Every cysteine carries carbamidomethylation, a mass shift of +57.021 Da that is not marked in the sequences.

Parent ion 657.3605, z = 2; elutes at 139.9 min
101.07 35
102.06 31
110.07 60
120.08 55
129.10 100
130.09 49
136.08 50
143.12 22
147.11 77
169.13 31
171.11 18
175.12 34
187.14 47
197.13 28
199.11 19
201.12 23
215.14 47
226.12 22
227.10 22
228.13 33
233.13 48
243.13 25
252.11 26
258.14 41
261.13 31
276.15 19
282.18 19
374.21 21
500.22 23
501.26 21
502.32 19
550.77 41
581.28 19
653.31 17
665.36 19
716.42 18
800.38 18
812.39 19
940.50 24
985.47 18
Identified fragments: 147.11 y1, 276.15 y2, 502.32 y4, 716.42 y6, 940.50 y8, 261.13 b2, 374.21 b3, 812.39 b7, 129.10 y1-H2O, 130.09 y1-NH3, 258.14 y2-H2O, 197.13 b2-CH4SO, 233.13 a2, 102.06 immonium E, 110.07 immonium H
Putative IDs: {"M[+15.9949]LLSHVDLIEK": 0.99}
Molecular formula: C58H100N14O18S; Error: +0.3 ppm; Bond coverage: 6 of 10; Species: Danio rerio; Neutral mass: 1312.706 Da; Residues whose order the peaks leave open: M1-L2, S4-H5, V6-D7

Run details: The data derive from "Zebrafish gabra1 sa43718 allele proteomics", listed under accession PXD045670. Source organism: Danio rerio. Sample conditions: material: whole brain homogenate. The protease used was trypsin. The instrument in this experiment was Q Exactive.